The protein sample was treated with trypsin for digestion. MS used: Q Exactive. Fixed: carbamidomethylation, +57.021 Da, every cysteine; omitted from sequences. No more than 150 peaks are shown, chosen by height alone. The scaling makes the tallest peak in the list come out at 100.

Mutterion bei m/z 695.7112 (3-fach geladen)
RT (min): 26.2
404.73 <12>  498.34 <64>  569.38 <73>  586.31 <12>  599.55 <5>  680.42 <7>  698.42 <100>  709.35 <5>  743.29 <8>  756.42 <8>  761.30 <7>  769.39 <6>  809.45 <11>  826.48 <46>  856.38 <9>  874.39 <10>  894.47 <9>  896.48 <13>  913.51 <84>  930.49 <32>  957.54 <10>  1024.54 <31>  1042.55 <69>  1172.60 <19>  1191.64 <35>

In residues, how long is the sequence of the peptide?
The peptide has 19 residues.

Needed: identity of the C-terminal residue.
It is arginine (R).

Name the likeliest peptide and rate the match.
SKLQELGSSLESQEAPLLR
Confidence: 0.99

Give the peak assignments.
698.42 y6, 913.51 y8, 569.38 y5, 1042.55 y9, 498.34 y4, 826.48 y7, 930.49 b9, 1024.54 y9-H2O, 1172.60 b11, 896.48 y8-NH3, 404.73 y7-H2O++, 586.31 b5, 809.45 y7-NH3, 756.42 b7, 680.42 y6-H2O

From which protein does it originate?
Brefeldin A-inhibited guanine nucleotide-exchange protein 3 (BIG3, Q9LPC5), residues 1596 to 1614.

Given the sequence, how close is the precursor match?
From the calculated m/z, 695.7111, an error of +0.2 ppm follows.

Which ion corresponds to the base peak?
That peak, m/z 698.42, is y6: the last 6 residues (EAPLLR), charge 1+.

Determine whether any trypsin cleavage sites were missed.
1 missed, following K2.